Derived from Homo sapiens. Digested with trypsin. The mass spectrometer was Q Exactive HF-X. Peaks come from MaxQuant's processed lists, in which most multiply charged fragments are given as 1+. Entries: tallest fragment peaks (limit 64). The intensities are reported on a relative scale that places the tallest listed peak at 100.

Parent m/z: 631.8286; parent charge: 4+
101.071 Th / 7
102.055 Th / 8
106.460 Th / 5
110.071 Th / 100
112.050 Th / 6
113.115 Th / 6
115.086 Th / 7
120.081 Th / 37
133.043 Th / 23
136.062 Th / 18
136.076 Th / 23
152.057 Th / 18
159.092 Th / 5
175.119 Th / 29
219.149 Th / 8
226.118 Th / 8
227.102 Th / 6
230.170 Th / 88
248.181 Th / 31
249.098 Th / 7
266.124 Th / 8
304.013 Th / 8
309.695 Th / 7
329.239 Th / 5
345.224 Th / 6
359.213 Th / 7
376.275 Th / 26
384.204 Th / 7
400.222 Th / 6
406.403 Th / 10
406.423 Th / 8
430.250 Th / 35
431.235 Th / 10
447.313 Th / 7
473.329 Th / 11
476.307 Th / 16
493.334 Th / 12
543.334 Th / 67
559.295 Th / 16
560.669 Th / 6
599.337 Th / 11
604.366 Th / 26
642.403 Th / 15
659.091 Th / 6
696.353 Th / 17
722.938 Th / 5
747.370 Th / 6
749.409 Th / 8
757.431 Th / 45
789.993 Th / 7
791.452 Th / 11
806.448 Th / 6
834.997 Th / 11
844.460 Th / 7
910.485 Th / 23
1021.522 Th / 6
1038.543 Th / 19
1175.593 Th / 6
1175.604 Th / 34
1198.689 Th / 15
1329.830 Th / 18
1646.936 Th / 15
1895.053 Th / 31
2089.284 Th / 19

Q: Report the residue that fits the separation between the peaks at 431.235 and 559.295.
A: The gap amounts to 128.060; the matching residue is glutamine (Q) at residue mass 128.059.

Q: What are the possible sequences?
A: {"(tmt)-EAIVN(deam)SC(cam)VFVHQTLHQANAR": "high"}

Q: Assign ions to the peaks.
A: immonium Q (101.071) | immonium E (102.055) | immonium H (110.071) | immonium F (120.081) | immonium C(cam) (133.043) | y1 (175.119) | whole tag (230.170) | internal HQ (266.124) | b1 (359.213) | internal FVH (384.204) | b2 (430.250) | y4 (431.235) | b3 (543.334) | y5 (559.295) | b4 (642.403) | y6 (696.353) | b5 (757.431) | b6 (844.460) | y8 (910.485) | y9-NH3 (1021.522) | y9 (1038.543) | b19 2+ (1175.593) | y10 (1175.604)

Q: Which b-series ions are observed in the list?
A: b1, b2, b3, b4, b5, b6 and b19.

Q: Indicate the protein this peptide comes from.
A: Cytoplasmic dynein 1 heavy chain 1 (DYNC1H1, Q14204), residues 3141 to 3160.